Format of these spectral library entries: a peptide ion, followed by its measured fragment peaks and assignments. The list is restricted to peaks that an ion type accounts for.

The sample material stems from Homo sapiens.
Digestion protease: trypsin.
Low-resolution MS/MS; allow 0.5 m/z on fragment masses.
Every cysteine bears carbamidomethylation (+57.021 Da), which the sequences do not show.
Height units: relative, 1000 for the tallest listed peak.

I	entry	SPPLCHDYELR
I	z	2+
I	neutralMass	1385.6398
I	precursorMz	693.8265
#mass/charge	Abundance	ion
1203.55	620	y9+ isotope
1202.54	1000	y9+
1105.55	224	y8+
993.49	157	y7+ isotope
992.44	358	y7+
832.36	303	y6+
684.83	253	parent-H2O++
650.32	648	y10++
601.79	376	y9++
580.31	191	y4+
404.13	155	b7++
288.15	196	y2+
282.12	152	b3+
185.06	429	b2+
175.09	250	y1+
157.08	740	a2+
136.04	241	immonium Y
Assignment confidence: 0.99

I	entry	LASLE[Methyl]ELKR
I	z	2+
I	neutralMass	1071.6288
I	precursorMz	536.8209
#mass/charge	Abundance	ion
959.53	415	y8+
889.51	418	y7+ isotope
888.51	1000	y7+
801.51	322	y6+
688.42	911	y5+
545.36	399	y4+
527.73	409	parent-H2O++
444.71	569	y7++
272.09	391	b3+
185.14	931	b2+
175.04	887	y1+
157.00	695	a2+ or y1-H2O+
Assignment confidence: 0.90